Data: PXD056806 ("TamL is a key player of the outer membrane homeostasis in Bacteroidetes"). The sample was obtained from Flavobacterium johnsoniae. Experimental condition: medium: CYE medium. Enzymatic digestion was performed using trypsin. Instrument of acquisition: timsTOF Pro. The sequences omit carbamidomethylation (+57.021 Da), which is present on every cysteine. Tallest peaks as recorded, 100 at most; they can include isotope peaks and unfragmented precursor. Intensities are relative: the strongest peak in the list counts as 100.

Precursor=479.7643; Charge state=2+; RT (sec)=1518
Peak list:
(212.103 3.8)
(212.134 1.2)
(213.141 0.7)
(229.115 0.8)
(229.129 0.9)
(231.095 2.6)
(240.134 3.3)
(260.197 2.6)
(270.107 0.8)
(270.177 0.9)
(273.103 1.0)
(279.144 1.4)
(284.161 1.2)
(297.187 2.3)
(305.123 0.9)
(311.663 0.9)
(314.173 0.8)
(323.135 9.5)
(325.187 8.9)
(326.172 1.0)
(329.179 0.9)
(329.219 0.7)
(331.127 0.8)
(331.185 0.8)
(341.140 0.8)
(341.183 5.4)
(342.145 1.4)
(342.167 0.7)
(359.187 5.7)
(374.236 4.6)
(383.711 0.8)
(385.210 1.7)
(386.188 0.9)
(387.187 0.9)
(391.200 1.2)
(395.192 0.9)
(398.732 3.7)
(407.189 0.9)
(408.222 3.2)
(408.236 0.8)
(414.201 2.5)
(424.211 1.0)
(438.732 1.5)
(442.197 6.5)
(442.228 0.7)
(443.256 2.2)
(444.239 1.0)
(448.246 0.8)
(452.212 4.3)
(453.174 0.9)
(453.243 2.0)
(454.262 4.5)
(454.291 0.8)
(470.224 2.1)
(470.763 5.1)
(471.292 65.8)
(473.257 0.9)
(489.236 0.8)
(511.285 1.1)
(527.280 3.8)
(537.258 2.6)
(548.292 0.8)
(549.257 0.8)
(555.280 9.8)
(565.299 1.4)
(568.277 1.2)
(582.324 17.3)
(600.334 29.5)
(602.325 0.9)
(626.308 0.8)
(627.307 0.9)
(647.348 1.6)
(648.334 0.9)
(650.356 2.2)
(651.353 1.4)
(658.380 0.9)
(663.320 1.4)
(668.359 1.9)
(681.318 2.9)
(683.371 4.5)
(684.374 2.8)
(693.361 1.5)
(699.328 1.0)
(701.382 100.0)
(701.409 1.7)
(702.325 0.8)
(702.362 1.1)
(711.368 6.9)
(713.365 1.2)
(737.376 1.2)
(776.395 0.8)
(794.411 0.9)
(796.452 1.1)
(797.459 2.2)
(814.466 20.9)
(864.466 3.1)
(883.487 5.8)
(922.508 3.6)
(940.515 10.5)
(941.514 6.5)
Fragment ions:
260.197,y2
374.236,y3
471.292,y4
600.334,y5
701.382,y6
814.466,y7
359.187,b4
699.328,b7
454.262,y4-NH3
582.324,y5-H2O
683.371,y6-H2O
796.452,y7-H2O
398.732,y7-H2O²⁺
883.487,y8-H2O
240.134,b3-H2O
341.183,b4-H2O
470.224,b5-H2O
681.318,b7-H2O
794.411,b8-H2O
470.763,precursor-H2O²⁺
212.103,int(PN)
325.187,int(PNI)
684.374,y6-H2O isotope
Hits:
  GSLTEPNIK (secure, 99%)
Elemental formula: C41H71N11O15
Calculated mass: 957.5131 Da
Error: +1.0 ppm
Bonds covered: 6 of 8
Taxon: Flavobacterium johnsoniae
Measured neutral mass: 957.514 Da
Stretches of unproven order: G1-S2, I8-K9